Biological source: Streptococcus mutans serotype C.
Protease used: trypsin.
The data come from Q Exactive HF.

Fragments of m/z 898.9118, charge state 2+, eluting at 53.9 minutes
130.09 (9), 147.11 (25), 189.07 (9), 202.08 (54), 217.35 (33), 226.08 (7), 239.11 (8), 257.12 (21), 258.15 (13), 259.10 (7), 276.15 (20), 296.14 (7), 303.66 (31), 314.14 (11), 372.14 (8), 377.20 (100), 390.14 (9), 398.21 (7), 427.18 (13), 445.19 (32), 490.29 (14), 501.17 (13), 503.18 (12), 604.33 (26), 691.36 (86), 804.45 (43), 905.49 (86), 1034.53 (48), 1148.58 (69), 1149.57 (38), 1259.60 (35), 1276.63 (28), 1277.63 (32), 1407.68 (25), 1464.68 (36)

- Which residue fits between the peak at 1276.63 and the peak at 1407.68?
  Taking the difference yields 131.05, in agreement with methionine (M), residue mass 131.04.

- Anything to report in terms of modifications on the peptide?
  None.

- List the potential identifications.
  GGSMGMQNETLSNITEK
Probability: 99%

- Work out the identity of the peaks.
  y_1-NH3	130.09
y_1	147.11
int MG	189.07
b_3	202.08
y_2-H2O	258.15
y_2	276.15
b_5-H2O	372.14
y_3	377.20
b_5	390.14
y_4	490.29
b_6-H2O	503.18
y_5	604.33
y_6	691.36
y_7	804.45
y_8	905.49
y_9	1034.53
y_10	1148.58
y_11-NH3	1259.60
y_11	1276.63
y_11 isotope	1277.63
y_12	1407.68
y_13	1464.68

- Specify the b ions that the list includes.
  b3 and b5.

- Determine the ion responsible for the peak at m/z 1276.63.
  Peak at m/z 1276.63, assigned y_11: the last 11 residues (QNETLSNITEK), charge 1+.